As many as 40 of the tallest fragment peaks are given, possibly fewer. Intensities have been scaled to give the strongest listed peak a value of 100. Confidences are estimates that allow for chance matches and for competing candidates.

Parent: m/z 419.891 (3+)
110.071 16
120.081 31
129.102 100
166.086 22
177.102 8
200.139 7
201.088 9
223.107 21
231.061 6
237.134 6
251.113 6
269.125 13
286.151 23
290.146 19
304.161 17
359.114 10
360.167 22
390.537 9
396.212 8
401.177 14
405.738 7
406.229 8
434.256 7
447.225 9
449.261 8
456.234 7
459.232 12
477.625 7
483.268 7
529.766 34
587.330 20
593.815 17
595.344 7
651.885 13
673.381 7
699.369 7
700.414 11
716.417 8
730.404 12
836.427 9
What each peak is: immonium H = 110.071 | immonium F = 120.081 | y1 = 166.086 | b2 = 200.139 | y2 = 223.107 | y3 = 360.167 | y10+++ = 396.212 | y7-NH3++ = 406.229 | y4 = 459.232 | y9++ = 529.766 | y5 = 587.330 | y10++ = 593.815 | y6 = 700.414
Hits:
1) AKDDQLKVHGF - 99%
Chemical formula: C56H88N16O17
Share of listed intensity explained: 39%
Cleavages seen: 8 of 10
Protein's organism: Homo sapiens
Precursor neutral mass: 1256.651 Da

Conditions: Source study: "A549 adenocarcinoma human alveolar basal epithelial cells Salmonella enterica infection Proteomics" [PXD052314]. Organisms in this study: Escherichia coli and Homo sapiens. Conditions of this sample: strain: A549; material: cells. Data were acquired on peptides that had not been treated with a protease. Instrument = Orbitrap Exploris 480; fragmentation = HCD.